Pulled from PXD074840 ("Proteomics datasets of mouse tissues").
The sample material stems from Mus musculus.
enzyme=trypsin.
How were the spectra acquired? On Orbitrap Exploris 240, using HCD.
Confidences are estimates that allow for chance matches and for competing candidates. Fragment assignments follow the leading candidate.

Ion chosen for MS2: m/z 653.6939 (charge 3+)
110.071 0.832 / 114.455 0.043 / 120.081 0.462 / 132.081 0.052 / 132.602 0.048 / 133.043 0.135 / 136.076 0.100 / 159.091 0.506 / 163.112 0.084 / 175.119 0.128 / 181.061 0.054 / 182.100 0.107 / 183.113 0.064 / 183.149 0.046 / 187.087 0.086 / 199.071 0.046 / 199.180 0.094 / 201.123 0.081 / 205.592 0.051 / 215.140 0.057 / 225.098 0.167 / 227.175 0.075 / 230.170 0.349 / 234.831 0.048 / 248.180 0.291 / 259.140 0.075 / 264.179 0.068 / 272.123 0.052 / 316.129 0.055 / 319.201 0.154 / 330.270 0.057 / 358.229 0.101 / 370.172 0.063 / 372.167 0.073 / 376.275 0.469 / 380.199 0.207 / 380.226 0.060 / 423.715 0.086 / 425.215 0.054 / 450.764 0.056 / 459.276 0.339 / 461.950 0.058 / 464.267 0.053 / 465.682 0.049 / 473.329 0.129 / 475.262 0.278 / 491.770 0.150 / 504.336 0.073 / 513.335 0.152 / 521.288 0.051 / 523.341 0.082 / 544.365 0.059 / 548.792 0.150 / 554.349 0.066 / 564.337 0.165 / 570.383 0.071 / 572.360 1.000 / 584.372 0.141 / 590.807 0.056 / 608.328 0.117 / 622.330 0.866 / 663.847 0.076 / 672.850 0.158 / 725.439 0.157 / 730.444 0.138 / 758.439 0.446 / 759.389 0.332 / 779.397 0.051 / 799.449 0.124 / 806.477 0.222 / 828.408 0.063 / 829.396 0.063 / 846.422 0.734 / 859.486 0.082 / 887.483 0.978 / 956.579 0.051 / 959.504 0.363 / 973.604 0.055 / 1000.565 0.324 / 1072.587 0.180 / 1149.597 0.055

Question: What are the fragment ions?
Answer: y1 (175.119), y4 (475.262), y5 (622.330), y6 (759.389), y6²⁺ (380.199), y7 (846.422), y7²⁺ (423.715), y8 (959.504), y9 (1072.587), b1 (358.229), b2 (459.276), b3 (572.360), b4 (758.439), b5 (887.483), b6 (1000.565), y2-NH3 (259.140), y7-H2O (828.408), y7-NH3 (829.396), b3-H2O (554.349), a3 (544.365), a4 (730.444), a5 (859.486), internal-LS-H2O (183.113), internal-LL-CO (199.180), internal-LS (201.123), internal-TL (215.140), internal-SH (225.098), internal-LL (227.175), internal-WE (316.129), internal-SHF (372.167), imm H (110.071), imm F (120.081), imm W (159.091), intact tag (230.170)

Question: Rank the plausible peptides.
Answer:
* [+229.1629]-QTLWELLSHFAQTR (confidence 0.99)

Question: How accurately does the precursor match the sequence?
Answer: With a calculated m/z of 653.6932, the error comes to +1.1 ppm.

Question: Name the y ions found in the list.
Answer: y1, y4, y5, y6, y7, y8 and y9.

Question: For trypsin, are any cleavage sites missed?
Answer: None were missed.